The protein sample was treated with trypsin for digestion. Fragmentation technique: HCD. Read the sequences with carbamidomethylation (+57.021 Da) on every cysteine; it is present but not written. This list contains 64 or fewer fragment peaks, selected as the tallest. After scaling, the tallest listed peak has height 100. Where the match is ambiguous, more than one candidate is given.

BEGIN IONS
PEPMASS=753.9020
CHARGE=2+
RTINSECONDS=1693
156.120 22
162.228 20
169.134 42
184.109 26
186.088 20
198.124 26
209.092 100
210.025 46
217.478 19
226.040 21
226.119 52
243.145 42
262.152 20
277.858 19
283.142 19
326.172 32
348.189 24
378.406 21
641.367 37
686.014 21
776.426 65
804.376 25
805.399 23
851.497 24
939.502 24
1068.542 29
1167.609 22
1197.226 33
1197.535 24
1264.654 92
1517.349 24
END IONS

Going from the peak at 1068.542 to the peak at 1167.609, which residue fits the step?
The step is 99.067; valine (V) has residue mass 99.068 and matches it.

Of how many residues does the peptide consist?
It contains 13 residues.

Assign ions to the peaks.
- 348.19: y3
- 776.43: y7
- 939.50: y8
- 1068.54: y9
- 1167.61: y10
- 1264.65: y11
- 243.15: b2
- 226.12: b2-NH3
- 326.17: int(PVE)

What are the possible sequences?
1. NKPVEYPFAISNK 0.99